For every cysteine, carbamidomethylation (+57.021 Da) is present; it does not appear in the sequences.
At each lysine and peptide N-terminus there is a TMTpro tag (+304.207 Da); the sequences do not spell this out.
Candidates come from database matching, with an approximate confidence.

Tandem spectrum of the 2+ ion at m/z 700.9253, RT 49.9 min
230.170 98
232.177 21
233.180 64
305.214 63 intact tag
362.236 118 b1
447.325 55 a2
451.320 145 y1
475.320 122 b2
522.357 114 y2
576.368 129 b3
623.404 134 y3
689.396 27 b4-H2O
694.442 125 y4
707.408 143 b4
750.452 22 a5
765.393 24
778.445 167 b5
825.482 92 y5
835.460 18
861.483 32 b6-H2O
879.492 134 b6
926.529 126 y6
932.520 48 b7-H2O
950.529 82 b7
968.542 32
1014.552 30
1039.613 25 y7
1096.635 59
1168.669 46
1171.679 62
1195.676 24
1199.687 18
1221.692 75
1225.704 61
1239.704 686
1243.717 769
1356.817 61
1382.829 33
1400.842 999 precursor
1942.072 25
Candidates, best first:
  GITMATAK (confidence 99%)
Calculated mass: 1399.8354 Da
Neutral mass: 1399.836 Da
Order taken from the database: none

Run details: Sample origin: Rattus norvegicus. Conditions of this sample: material: hippocampus; time: aged (70 weeks old at start); tmt mix: ethanol gavage and water gavage rats; fraction: 14. The proteins had been digested by trypsin. The mass spectrometer was Q Exactive HF.